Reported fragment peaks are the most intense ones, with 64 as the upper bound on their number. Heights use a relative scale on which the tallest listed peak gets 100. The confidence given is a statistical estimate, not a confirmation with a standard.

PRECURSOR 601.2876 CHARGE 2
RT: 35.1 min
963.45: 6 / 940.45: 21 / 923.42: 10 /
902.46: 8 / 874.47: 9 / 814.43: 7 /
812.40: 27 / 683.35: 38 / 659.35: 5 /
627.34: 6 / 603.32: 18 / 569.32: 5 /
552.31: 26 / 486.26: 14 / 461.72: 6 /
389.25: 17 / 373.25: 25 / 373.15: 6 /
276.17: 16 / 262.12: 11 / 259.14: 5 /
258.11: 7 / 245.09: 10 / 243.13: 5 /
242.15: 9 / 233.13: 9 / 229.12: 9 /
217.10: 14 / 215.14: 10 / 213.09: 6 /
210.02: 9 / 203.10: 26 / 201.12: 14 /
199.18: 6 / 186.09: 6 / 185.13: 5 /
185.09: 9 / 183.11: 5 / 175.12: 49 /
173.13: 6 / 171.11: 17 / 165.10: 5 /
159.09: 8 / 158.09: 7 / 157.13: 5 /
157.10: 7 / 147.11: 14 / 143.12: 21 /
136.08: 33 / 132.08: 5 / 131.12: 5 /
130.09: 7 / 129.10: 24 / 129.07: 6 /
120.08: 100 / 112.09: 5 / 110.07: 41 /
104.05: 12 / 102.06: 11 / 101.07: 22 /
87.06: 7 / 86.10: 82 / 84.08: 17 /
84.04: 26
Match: FNQEMYITR
Estimated confidence: 0.99
Mods: none; Monoisotopic mass: 1200.5597 Da; Precursor mass error: +0.8 ppm; Backbone bonds with an ion: 7 of 8; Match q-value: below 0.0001
Labelled peaks: {"120.08": "imm(F)", "86.10": "imm(L/I)", "175.12": "y1", "683.35": "y5", "136.08": "imm(Y)", "812.40": "y6", "552.31": "y4", "84.04": "imm(E-H2O)", "101.07": "imm(Q)", "940.45": "y7", "389.25": "y3", "276.17": "y2", "104.05": "imm(M)", "262.12": "b2", "102.06": "imm(E)", "215.14": "int(IT)", "245.09": "b2-NH3", "923.42": "y7-NH3", "158.09": "y1-NH3", "87.06": "imm(N)", "258.11": "int(QE)", "461.72": "y7-H2O²⁺", "373.15": "b3-NH3", "259.14": "y2-NH3", "112.09": "imm(R-NH3)"}

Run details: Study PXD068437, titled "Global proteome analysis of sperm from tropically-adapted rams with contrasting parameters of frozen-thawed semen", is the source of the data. Material from Ovis aries was analysed. Protease used: trypsin. These spectra were measured on Q Exactive Plus.